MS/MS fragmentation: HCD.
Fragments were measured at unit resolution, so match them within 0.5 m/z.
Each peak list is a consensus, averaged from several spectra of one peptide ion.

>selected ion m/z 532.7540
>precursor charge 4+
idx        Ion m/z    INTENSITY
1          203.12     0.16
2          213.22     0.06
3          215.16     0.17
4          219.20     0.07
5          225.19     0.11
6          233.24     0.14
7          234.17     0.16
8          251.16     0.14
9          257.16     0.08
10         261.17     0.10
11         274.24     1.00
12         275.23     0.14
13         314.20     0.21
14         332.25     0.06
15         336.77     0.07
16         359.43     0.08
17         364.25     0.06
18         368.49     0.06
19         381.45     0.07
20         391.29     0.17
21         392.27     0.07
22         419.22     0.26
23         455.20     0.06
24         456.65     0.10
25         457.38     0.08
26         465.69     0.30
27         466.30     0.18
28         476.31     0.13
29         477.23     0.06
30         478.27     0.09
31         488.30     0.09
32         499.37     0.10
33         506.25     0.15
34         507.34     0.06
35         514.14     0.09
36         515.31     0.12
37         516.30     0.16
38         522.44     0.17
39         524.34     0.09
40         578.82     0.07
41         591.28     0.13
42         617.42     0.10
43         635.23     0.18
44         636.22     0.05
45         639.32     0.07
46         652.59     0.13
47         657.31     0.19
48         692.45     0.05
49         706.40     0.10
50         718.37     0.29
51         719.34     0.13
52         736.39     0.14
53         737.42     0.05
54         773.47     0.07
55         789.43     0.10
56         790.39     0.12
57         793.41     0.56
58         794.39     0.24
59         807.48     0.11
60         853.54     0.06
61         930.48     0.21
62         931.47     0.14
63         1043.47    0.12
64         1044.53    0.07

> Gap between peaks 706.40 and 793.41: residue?
The residue matching the gap of 87.01 is serine (S), residue mass 87.03.

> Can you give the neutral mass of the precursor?
2126.987 Da [(m/z − 1.00728) × 4].

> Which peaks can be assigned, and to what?
274.24	y_2
476.31	y_4
591.28	y_5
706.40	y_6
793.41	y_7
930.48	y_8
1043.47	y_9
522.44	y_9²⁺
578.82	y_10²⁺
652.59	y_11²⁺
219.20	b_4²⁺
524.34	b_5
257.16	y_2-NH3
225.19	b_2-H2O
419.22	b_4-H2O
506.25	b_5-H2O
736.39	b_7-H2O
807.48	b_8-H2O
215.16	a_2
507.34	b_5-H2O M+1
737.42	b_7-H2O M+1
794.39	y_7 M+1
931.47	y_8 M+1
1044.53	y_9 M+1

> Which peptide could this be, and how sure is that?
{"ELGHSETAFLLHSDDSDVR": 0.99}